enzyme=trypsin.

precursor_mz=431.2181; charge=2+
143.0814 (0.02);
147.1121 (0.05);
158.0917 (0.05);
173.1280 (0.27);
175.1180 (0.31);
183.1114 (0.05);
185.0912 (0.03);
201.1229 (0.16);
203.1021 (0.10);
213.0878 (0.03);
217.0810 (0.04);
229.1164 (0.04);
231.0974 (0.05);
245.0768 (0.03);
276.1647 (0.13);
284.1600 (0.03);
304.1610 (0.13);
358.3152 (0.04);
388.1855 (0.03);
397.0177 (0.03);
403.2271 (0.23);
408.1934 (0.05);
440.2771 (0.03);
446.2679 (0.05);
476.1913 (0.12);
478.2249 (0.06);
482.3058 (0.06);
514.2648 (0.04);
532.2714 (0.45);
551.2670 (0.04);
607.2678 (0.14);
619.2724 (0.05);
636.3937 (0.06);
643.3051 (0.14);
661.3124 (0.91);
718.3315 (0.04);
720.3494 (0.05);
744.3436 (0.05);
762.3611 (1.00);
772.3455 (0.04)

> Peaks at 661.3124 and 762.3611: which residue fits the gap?
Subtraction gives 101.0487, which matches the residue mass of threonine (T) (101.0477).

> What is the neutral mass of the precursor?
860.422 Da, i.e. (m/z − 1.00728) × 2.

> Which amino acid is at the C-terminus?
That is arginine (R).

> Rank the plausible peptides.
VTEEVER
Posterior probability: 99%

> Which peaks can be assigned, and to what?
762.3611 → y6
661.3124 → y5
532.2714 → y4
175.1180 → y1
173.1280 → a2
403.2271 → y3
201.1229 → b2
643.3051 → y5-H2O
304.1610 → y2
203.1021 → int(TE-CO)
158.0917 → y1-NH3
231.0974 → int(TE)
744.3436 → y6-H2O
183.1114 → b2-H2O
229.1164 → int(EV)
514.2648 → y4-H2O
213.0878 → int(TE-H2O)

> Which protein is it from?
Ferredoxin--nitrite reductase, chloroplastic (NIR1, Q39161), residues 484 to 490; number of other genes with the same peptide: 5.

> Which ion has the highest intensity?
m/z 762.3611 is assigned as y6, that is, the last 6 residues (TEEVER), charge 1+.

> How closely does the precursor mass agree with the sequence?
The error is -2.7 ppm relative to the theoretical m/z of 431.2193.